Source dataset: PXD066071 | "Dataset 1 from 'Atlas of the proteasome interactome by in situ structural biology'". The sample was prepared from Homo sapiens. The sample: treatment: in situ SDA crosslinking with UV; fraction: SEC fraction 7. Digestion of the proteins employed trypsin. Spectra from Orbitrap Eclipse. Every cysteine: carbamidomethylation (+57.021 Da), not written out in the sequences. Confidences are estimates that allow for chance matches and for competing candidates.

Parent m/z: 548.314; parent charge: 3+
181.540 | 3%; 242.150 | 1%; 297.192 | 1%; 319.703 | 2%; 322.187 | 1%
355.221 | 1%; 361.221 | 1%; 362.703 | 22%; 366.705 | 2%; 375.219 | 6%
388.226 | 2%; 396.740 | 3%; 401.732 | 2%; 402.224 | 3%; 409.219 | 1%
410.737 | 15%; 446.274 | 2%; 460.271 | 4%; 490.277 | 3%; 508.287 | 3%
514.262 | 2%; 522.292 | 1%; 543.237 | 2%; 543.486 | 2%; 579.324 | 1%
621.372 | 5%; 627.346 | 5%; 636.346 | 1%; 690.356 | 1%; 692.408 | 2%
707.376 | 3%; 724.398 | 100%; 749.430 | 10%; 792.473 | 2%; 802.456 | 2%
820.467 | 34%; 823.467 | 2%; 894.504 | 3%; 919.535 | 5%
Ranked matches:
* ALHSVLQAVPLN(-17.03)ELR (prob. 70%)
Neutral mass: 1641.920 Da
Annotation: 514.262: y(4); 627.346: y(5); 724.398: y(6); 362.703: y(6)(2+); 823.467: y(7); 894.504: y(8); 322.187: b(3); 409.219: b(4); 508.287: b(5); 621.372: b(6); 749.430: b(7); 375.219: b(7)(2+); 820.467: b(8); 410.737: b(8)(2+); 919.535: b(9); 460.271: b(9)(2+); 707.376: y(6)-17; 490.277: b(5)-18; 366.705: b(7)-17(2+); 802.456: b(8)-18; 401.732: b(8)-18(2+); 402.224: b(8)-17(2+); 792.473: a(8); 242.150: internal LQ